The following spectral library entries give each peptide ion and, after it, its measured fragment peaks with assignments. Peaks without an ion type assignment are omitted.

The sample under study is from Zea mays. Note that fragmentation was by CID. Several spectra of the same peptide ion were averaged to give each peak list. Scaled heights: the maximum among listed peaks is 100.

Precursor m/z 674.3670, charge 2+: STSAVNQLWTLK
    (258.10,19) "b3-H2O"
    (260.19,6) "y2"
    (276.11,7) "b3"
    (329.14,28) "b4-H2O"
    (347.15,19) "b4"
    (356.19,7) "NQL internal"
    (361.24,26) "y3"
    (418.22,9) "a5"
    (428.21,8) "b5-H2O"
    (446.22,11) "b5"
    (501.28,5) "y8++"
    (529.30,4) "y4-H2O"
    (542.26,6) "NQLW internal"
    (547.32,44) "y4"
    (560.26,4) "b6"
    (571.31,6) "y10-H2O++"
    (571.81,7) "y10-H2O++ isotope"
    (580.32,6) "y10++"
    (660.40,30) "y5"
    (665.35,11) "parent-H2O++"
    (688.32,8) "b7"
    (770.45,3) "y6-H2O"
    (771.43,7) "y6-NH3"
    (783.39,4) "b8-H2O"
    (784.38,5) "b8-NH3"
    (788.46,27) "y6"
    (801.40,9) "b8"
    (884.49,4) "y7-H2O"
    (885.47,10) "y7-NH3"
    (902.50,100) "y7"
    (984.54,5) "y8-NH3"
    (987.48,3) "b9"
    (1001.57,48) "y8"
    (1072.60,24) "y9"
    (1159.63,34) "y10"
ID confidence: 99%

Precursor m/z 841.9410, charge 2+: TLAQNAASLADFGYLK
    (414.23,20) "b4"
    (423.25,15) "y3"
    (511.24,29) "b5-NH3"
    (528.27,54) "b5"
    (571.32,23) "a6"
    (582.28,31) "b6-NH3"
    (599.31,41) "b6"
    (627.34,23) "y5"
    (653.32,29) "b7-NH3"
    (670.35,42) "b7"
    (699.34,16) "y13++"
    (726.37,16) "y14-NH3++"
    (734.87,23) "y14++"
    (742.37,25) "y6"
    (813.41,57) "y7"
    (832.93,19) "parent-H2O++"
    (833.40,21) "parent-NH3++"
    (833.90,31) "parent-NH3++ isotope"
    (853.44,17) "b9-NH3"
    (926.48,54) "y8"
    (1013.52,100) "y9"
    (1084.55,42) "y10"
    (1155.59,41) "y11"
    (1269.64,29) "y12"
    (1270.63,36) "y12 isotope"
    (1271.65,19) "y12 2nd isotope"
    (1397.70,26) "y13"
    (1468.74,18) "y14"
ID confidence: 99%

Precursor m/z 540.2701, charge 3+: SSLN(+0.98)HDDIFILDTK
    (248.16,45) "y2"
    (476.26,73) "y4"
    (534.26,26) "parent-H2O+++"
    (589.35,100) "y5"
    (657.31,18) "y11-H2O++"
    (666.32,53) "y11++"
    (714.35,14) "y12-NH3++"
    (722.86,69) "y12++"
    (736.41,57) "y6"
    (766.37,28) "y13++"
    (766.87,52) "y13++ isotope"
    (770.28,45) "b7"
    (849.51,28) "y7"
    (883.36,45) "b8"
    (1030.44,25) "b9"
ID confidence: 99%

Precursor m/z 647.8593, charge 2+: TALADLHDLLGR
    (345.22,21) "y3"
    (355.69,7) "y6++"
    (371.19,8) "ALAD internal"
    (412.24,8) "y7++"
    (413.23,5) "LADL internal"
    (454.23,8) "b5-H2O"
    (458.30,27) "y4"
    (460.74,8) "y8-H2O++"
    (469.75,17) "y8++"
    (472.23,22) "b5"
    (505.27,24) "y9++"
    (561.81,84) "y10++"
    (567.31,7) "b6-H2O"
    (573.32,32) "y5"
    (585.32,14) "b6"
    (597.33,23) "y11++"
    (710.38,100) "y6"
    (823.47,37) "y7"
    (938.49,62) "y8"
    (950.48,5) "b9"
    (992.49,10) "y9-NH3"
    (1009.53,72) "y9"
    (1105.59,6) "y10-NH3"
    (1122.61,26) "y10"
ID confidence: 99%